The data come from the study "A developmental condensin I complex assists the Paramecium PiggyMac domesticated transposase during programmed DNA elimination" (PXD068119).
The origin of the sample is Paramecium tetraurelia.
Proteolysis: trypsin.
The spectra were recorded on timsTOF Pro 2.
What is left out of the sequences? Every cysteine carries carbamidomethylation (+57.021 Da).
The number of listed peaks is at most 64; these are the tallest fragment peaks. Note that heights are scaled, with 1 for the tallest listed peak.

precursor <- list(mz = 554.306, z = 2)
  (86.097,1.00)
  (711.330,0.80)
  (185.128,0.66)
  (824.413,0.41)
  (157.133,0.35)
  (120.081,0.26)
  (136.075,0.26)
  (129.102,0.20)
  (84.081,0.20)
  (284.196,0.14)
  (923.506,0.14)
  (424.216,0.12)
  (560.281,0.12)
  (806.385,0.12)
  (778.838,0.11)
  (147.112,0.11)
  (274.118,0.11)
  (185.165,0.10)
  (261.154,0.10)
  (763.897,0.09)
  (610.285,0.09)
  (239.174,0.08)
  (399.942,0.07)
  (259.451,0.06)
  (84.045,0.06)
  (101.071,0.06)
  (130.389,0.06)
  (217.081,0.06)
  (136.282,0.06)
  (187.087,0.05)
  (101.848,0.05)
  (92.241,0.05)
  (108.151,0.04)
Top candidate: LAVLTADYNK
Match confidence: very strong, 99%
Modifications: none | Intensity explained: 72% | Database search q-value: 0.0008 | Measured neutral mass: 1106.597 Da | Order taken from the database: L1-A2, A6-D7
Explained peaks: 147.112 y1 | 261.154 y2 | 424.216 y3 | 610.285 y5 | 711.330 y6 | 824.413 y7 | 185.128 b2 | 284.196 b3 | 129.102 y1-H2O | 157.133 a2 | 84.081 imm. K-NH3 | 86.097 imm. L/I | 136.075 imm. Y